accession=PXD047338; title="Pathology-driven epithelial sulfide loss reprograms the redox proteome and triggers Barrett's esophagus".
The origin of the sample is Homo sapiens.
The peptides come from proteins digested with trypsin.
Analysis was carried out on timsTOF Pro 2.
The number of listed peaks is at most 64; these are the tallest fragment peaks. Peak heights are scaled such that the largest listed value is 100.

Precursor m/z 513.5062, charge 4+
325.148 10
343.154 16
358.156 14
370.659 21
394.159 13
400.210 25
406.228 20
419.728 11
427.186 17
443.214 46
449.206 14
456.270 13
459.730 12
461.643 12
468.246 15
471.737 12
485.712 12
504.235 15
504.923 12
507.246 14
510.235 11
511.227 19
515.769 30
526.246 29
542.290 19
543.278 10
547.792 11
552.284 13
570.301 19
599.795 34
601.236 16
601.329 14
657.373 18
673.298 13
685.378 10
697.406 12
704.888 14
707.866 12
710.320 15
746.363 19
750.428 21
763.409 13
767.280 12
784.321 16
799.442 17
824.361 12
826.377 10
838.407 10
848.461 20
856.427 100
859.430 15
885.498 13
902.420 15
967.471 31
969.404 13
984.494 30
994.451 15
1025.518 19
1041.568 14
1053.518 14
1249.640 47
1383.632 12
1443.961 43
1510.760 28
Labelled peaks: 400.210 -> y6++ | 856.427 -> y7+ | 984.494 -> y8+ | 599.795 -> y10++ | 443.214 -> b4+ | 542.290 -> b5+ | 570.301 -> y4-NH3+ | 838.407 -> y7-H2O+ | 967.471 -> y8-NH3+ | 746.363 -> y13-H2O++ | 427.186 -> DVPD internal
Ranking:
1. VDIDVPDVDVQGPDW[Trp->Kynurenin]HLK - unlikely
Precursor neutral mass: 2049.996 Da